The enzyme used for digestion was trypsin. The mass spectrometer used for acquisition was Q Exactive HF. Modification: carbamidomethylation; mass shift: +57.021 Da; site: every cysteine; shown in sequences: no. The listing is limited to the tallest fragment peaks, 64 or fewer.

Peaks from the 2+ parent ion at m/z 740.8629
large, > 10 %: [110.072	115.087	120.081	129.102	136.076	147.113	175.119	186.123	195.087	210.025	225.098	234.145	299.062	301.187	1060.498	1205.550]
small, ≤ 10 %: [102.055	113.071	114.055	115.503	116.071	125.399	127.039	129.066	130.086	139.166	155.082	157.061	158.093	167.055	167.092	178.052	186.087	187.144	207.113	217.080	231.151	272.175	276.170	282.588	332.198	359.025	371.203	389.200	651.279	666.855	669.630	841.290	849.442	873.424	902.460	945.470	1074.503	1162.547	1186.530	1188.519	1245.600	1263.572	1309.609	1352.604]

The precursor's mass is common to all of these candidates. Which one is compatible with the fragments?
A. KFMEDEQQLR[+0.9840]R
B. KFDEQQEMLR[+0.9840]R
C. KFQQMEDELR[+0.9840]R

A
b and y ion matches: 8 for A, 5 for B and 5 for C.

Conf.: 0.90
Labelled peaks: immonium E 102.055, immonium F 120.081, y1-NH3 158.093, y1 175.119, b2 276.170, y2 332.198, b3-H2O 389.200, b5 651.279, y7 945.470, y8 1074.503, y9-NH3 1188.519, y9 1205.550, y10 1352.604